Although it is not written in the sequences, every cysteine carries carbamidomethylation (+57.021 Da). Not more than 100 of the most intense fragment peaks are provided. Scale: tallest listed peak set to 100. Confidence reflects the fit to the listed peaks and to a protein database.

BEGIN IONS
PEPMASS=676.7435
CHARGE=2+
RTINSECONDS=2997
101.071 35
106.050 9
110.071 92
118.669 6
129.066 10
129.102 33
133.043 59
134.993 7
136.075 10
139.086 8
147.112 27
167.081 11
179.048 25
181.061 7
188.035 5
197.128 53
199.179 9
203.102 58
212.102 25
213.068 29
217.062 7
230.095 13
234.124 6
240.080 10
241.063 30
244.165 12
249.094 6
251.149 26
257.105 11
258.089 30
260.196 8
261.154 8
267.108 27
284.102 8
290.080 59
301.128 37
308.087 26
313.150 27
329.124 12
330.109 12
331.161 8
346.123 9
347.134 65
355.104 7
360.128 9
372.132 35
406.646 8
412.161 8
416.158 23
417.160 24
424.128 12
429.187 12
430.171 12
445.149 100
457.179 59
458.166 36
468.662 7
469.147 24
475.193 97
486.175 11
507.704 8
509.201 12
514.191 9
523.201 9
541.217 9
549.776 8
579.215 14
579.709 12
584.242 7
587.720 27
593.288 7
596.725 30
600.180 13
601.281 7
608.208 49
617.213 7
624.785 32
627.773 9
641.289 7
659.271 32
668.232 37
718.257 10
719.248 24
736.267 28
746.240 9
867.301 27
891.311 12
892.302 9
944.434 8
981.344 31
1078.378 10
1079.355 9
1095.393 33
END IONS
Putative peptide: CPNNMQYHEC, secure
Chemical formula: C53H77N17O19S3
Theoretical neutral mass: 1351.4744 Da
Error: -1.4 ppm
Intensity explained: 52%
Bond coverage: 9 of 9
Source protein: Mucin-5AC (MUC5AC, P98088)
Residues: 338-347
Neutral mass: 1351.472 Da
Order not shown by the fragments: none
Interpreted peaks: y1 = 179.048, y2 = 308.087, y3 = 445.149, y4 = 608.208, y5 = 736.267, y6 = 867.301, y7 = 981.344, y8 = 1095.393, y9++ = 596.725, b2 = 258.089, b3 = 372.132, b4 = 486.175, b5 = 617.213, b8++ = 523.201, b9++ = 587.720, y2-H2O = 290.080, y5-H2O = 718.257, y5-NH3 = 719.248, y5-NH3++ = 360.128, y8-NH3 = 1078.378, b2-H2O = 240.080, b3-NH3 = 355.104, b4-NH3 = 469.147, b5-NH3 = 600.180, b7-NH3 = 891.311, b8-H2O++ = 514.191, b9-NH3++ = 579.215, a1 = 133.043, a2 = 230.095, parent-NH3++ = 668.232, int PN = 212.102, int HE-H2O = 249.094, int HE = 267.108, int YH = 301.128, int YHE-H2O = 412.161, int QYH = 429.187, int YHE = 430.171, immonium Q = 101.071, immonium H = 110.071, immonium Y = 136.075

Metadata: This one is from Homo sapiens. Recorded for this sample: material: colorectal tissue, microdissected cells (FFPE); clinical group: normal mucosa. MS/MS fragmentation: HCD.